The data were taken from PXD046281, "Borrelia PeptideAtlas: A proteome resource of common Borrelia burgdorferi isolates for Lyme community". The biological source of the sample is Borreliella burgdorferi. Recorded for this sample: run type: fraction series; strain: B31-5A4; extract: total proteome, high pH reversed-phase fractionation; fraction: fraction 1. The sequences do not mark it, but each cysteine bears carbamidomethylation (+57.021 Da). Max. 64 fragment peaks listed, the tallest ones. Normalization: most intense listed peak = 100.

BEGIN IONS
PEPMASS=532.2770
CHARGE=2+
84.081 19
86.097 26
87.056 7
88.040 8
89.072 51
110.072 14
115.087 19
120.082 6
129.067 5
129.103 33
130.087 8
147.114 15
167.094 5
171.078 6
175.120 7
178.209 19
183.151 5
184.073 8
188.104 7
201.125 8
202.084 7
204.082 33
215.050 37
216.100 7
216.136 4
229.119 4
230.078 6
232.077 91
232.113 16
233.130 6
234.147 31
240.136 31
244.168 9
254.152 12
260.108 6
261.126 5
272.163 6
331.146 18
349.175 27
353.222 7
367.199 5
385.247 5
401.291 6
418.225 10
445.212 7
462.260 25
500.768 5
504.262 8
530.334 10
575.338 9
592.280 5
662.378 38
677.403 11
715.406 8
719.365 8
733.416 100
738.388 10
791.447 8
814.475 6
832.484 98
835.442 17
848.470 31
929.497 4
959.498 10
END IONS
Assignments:
  147.114 y1
  234.147 y2
  349.175 y3
  462.260 y4
  662.378 y6
  733.416 y7
  832.484 y8
  232.077 b2
  331.146 b3
  129.103 y1-H2O
  130.087 y1-NH3
  216.136 y2-H2O
  814.475 y8-H2O
  204.082 a2
  201.125 internal SI
  229.119 internal LD
  232.113 internal CV-CO
  254.152 internal ASI-H2O
  260.108 internal CV
  272.163 internal ASI
  385.247 internal ASIL
  84.081 imm K-NH3
  86.097 imm L/I
  88.040 imm D
Likeliest peptide: ACVASILDSK, 0.99
Mods: only the fixed ones
Chemical formula: C44H78N12O16S
Monoisotopic mass: 1062.5379 Da
Cleavages seen: 7 of 9